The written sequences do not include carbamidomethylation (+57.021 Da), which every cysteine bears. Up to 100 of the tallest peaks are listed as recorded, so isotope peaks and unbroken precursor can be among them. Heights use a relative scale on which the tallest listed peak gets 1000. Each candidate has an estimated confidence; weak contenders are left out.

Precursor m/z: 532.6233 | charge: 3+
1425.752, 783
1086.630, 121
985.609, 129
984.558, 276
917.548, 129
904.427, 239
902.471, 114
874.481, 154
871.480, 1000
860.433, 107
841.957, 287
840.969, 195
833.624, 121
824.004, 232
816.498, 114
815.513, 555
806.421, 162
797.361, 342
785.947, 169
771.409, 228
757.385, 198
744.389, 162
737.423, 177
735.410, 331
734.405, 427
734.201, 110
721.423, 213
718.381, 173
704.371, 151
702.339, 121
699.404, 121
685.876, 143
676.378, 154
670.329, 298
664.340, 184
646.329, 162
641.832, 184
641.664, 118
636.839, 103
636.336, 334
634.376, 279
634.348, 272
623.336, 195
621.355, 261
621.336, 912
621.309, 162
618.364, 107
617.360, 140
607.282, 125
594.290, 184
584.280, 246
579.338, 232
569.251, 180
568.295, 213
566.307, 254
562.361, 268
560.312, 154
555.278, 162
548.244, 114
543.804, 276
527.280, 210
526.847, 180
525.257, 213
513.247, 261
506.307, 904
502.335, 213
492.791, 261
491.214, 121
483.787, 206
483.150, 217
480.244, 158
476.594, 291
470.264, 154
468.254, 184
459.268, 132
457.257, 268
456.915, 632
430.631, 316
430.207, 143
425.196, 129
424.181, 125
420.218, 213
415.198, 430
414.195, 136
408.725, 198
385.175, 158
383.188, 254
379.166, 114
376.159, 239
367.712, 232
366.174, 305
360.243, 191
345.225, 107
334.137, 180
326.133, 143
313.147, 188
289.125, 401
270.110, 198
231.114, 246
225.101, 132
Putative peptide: GIGPDATIHLDFALR
ID confidence: 99%
Competing matches: n/a
Mods: none | Molecular formula: C72H114N20O21 | Share of listed intensity explained: 34% | Bond coverage: 8 of 14 | Protein: Adenylosuccinate lyase (CCNA_02572, A0A0H3CCG5) | Position in protein: 314-328 | Residues the ladder does not order: G1-I2, D5-T7, F12-R15
Fragment ions: int(GPD) = 270.11, int(DFA) = 334.14, int(HLD) = 366.17, y6^2+ = 367.71, int(IGPD) = 383.19, y12^3+ = 456.92, y8-18^2+ = 483.79, y8^2+ = 492.79, y4 = 506.31, int(HLDF) = 513.25, b7-18 = 594.29, y5 = 621.34, y11^2+ = 636.34, y11^2+ iso1 = 636.84, y13-18^2+ = 704.37, y6 = 734.41, y6 iso1 = 735.41, y7 = 871.48, y8 = 984.56, y13 = 1425.75

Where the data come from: In terms of species, the sample is from Caulobacter vibrioides NA1000. Sample details: strain: NA1000; material: whole cells. enzyme=trypsin. Acquired on timsTOF Pro.